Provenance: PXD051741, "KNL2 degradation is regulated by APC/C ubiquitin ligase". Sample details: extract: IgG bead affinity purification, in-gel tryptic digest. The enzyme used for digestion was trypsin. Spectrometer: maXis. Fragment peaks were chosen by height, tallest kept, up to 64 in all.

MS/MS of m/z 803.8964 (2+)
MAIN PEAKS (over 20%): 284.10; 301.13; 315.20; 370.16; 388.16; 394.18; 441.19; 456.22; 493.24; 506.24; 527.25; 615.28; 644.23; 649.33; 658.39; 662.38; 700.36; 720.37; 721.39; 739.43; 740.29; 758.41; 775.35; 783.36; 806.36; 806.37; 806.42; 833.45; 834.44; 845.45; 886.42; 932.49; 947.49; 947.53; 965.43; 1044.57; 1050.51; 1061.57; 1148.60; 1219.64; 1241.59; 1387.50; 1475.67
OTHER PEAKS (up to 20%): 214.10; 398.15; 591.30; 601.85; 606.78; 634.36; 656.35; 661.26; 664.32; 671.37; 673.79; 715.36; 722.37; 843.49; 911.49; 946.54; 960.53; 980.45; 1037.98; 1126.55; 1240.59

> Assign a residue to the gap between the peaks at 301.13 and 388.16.
The observed gap, 87.03, agrees with the residue mass of serine (S), 87.03.

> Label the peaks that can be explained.
394.18,y3
493.24,y4
649.33,y6
720.37,y7
833.45,y8
946.54,y9
1061.57,y10
1148.60,y11
1219.64,y12
301.13,b2
388.16,b3
661.26,b6
284.10,b2-NH3
441.19,b4-H2O
644.23,b6-NH3

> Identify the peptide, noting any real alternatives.
- WNSASDLLAGVVSC[+57.0215]K	99%

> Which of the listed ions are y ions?
y3, y4, y6, y7, y8, y9, y10, y11 and y12.